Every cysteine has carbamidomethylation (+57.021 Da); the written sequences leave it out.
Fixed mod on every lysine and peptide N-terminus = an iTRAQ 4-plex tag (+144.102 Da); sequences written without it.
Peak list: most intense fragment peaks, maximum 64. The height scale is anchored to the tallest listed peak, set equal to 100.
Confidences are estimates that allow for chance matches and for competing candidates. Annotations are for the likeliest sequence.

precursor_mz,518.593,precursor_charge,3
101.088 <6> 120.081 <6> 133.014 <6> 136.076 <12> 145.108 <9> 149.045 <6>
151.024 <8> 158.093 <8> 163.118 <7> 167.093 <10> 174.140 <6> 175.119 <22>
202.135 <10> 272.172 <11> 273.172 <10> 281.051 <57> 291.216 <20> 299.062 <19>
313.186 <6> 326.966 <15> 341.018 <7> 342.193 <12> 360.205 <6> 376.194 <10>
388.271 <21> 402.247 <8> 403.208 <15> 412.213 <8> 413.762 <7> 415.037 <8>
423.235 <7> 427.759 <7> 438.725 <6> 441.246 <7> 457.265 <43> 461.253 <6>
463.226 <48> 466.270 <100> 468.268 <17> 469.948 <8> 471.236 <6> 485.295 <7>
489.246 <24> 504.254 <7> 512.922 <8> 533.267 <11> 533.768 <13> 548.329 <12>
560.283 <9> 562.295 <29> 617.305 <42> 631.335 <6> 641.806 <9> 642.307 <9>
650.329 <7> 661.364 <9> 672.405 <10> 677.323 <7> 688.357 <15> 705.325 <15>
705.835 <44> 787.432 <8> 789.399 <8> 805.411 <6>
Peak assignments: {"y1 +R": 175.119, "y2 +P": 272.172, "y4 +GR": 485.295, "y10^2": 533.267, "b1 +G": 202.135, "b2 +A": 273.172, "b3 +S": 360.205, "b4 +Q(+0.98)": 489.246, "b5 +A": 560.283, "b6 +G": 617.305, "b12^2": 641.806, "y1-NH3": 158.093, "y4-NH3": 468.268, "y5-NH3": 631.335, "y6-NH3": 688.357, "y7-NH3": 789.399, "b3-H2O": 342.193, "b4-H2O": 471.236, "a4": 461.253, "p-NH3^3": 512.922, "immonium Y": 136.076, "y10^2 M+1": 533.768, "b12^2 M+1": 642.307}
Top candidate: GASQ(+0.98)AGMTGYGRPR [99%]
Modified residues: deamidation on Q4
Elemental formula: C61[13C]3H104N21[15N]O21S
Bond coverage: 9 of 13
Protein: Transgelin (TAGLN, Q01995)
Location: 184-197
Measured neutral mass: 1552.757 Da

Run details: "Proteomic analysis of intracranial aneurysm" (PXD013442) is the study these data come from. The sample derives from Homo sapiens. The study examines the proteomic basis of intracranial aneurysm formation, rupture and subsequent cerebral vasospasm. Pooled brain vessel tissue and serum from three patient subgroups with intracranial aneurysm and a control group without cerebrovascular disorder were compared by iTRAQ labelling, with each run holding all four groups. Pooled tissue disrupted in liquid nitrogen, lysed in 0.5% SDS/100 mM TEAB, BCA assay; serum pooled and depleted with MARS-14 column; iTRAQ labelling; LC-MS/MS on LTQ Orbitrap. Recorded for this sample: material: brain vessel tissue; groups in itraq mix: control and three intracranial aneurysm subgroups (pooled). Digest: trypsin. Recorded with HCD fragmentation (instrument: LTQ Orbitrap).